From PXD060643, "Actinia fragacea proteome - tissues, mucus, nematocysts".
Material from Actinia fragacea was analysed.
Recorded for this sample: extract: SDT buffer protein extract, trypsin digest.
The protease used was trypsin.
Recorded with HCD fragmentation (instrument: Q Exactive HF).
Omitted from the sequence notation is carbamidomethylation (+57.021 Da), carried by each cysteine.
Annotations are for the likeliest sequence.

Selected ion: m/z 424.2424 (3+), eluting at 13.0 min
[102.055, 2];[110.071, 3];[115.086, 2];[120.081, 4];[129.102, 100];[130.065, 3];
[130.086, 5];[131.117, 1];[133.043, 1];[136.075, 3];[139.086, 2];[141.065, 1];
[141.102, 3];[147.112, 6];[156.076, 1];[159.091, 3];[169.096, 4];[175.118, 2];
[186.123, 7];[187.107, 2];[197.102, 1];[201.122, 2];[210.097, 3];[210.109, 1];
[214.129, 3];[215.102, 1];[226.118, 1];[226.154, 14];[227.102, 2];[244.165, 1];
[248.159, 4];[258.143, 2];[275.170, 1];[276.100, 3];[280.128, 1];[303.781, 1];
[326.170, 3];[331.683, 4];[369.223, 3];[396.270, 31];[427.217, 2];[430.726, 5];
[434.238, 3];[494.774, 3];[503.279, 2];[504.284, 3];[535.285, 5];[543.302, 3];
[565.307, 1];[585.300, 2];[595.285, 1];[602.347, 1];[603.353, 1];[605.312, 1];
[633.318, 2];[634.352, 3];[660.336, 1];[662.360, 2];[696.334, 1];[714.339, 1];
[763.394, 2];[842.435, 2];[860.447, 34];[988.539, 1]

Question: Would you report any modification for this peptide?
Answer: Negative.

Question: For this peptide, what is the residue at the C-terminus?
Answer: Lysine, symbol K.

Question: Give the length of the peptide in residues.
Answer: It contains 11 residues.

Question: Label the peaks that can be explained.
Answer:
  129.102 y1-H2O
  130.086 y1-NH3
  147.112 y1
  159.091 imm(W)
  169.096 b2-NH3
  186.123 b2
  430.726 y7++
  494.774 y8++
  543.302 y9++
  714.339 internal-PTITWD
  763.394 y6
  842.435 y7-H2O
  860.447 y7
  988.539 y8

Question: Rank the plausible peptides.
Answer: GKPKPTITWDK (high, 99%)

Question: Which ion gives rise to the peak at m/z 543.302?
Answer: The peak at m/z 543.302 is the ion y9++, which here means the last 9 residues (PKPTITWDK), charge 2+.

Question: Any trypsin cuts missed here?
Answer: None.